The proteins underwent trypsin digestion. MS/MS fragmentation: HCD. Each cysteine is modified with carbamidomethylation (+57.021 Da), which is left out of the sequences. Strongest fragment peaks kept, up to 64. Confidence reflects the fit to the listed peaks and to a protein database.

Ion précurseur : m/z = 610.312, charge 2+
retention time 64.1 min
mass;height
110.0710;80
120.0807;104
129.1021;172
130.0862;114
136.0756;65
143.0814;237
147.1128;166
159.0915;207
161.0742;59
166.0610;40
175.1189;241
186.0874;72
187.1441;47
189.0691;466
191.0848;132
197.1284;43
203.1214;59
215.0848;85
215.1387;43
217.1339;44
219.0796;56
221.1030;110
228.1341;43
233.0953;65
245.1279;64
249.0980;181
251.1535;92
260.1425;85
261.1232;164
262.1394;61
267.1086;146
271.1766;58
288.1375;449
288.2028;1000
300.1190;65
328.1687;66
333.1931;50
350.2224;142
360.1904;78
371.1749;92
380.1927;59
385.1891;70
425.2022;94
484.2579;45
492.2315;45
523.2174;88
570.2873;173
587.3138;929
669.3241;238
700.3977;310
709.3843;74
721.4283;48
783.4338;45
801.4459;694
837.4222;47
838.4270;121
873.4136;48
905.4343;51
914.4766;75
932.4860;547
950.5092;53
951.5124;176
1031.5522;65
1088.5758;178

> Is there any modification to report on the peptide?
No, there is none to report.

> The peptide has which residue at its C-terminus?
Arginine, symbol R.

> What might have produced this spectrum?
MGVMTLPSDLR
Certainty: 99%
Could also be: nothing close

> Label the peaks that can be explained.
161.0742 a2, 175.1189 y1, 187.1441 internal-TL-CO, 189.0691 b2, 197.1284 internal-TL-H2O, 215.0848 internal-MT-H2O, 215.1387 internal-TL, 233.0953 internal-MT, 260.1425 a3, 271.1766 y2-NH3, 288.1375 b3, 288.2028 y2, 300.1190 internal-PSD, 570.2873 y5-NH3, 587.3138 y5, 700.3977 y6, 783.4338 y7-H2O, 801.4459 y7, 914.4766 y8-H2O, 932.4860 y8, 1031.5522 y9, 1088.5758 y10

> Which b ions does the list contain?
b2 and b3.

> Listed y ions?
y1, y2, y5, y6, y7, y8, y9 and y10.